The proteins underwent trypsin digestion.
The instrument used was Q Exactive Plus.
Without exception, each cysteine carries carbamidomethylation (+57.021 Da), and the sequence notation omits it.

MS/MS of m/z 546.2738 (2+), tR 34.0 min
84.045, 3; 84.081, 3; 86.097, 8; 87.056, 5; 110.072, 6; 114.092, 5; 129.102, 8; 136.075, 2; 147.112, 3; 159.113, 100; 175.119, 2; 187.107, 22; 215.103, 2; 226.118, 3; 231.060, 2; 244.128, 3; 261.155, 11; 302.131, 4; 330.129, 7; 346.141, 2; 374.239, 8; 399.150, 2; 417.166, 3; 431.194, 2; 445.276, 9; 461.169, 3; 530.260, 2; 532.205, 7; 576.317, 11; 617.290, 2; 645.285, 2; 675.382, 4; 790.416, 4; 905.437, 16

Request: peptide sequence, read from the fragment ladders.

The neutral mass of the precursor (m/z 546.2738, 2+) is 1090.533 Da.

y series from the C-terminal end, starting value H2O + H+ (19.018):
y1 147.112: +128.094 = K
y2 261.155: +114.043 = N
y3 374.239: +113.084 = L/I
y4 445.276: +71.037 = A
y5 576.317: +131.041 = M
y6 675.382: +99.065 = V
y7 790.416: +115.034 = D
y8 905.437: +115.021 = D
From the end of the y ladder to the whole peptide (MH+): 186.10 = a gap, perhaps S + V

b fragments, read from the N-terminus, starting with one proton (1.007):
b2 187.107: +186.100 = a gap, perhaps S + V
b3 302.131: +115.024 = D
b4 417.166: +115.035 = D

Together the steps give [186.100 Da]DDVMALNK, with each open stretch written as its mass. Any L could be I.

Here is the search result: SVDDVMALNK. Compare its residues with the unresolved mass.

186.100 Da is SV, whose residues add up to 186.100.
Peptide mass: 1090.533 Da (calculated).

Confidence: 99%
Peak annotations: 147.11 [y1] | 261.16 [y2] | 374.24 [y3] | 445.28 [y4] | 576.32 [y5] | 675.38 [y6] | 790.42 [y7] | 905.44 [y8] | 187.11 [b2] | 302.13 [b3] | 417.17 [b4] | 129.10 [y1-H2O] | 244.13 [y2-NH3] | 399.15 [b4-H2O] | 159.11 [a2] | 215.10 [int VD] | 231.06 [int DD] | 330.13 [int VDD] | 346.14 [int DVM] | 461.17 [int DDVM] | 84.08 [immonium K-NH3] | 86.10 [immonium L/I] | 87.06 [immonium N]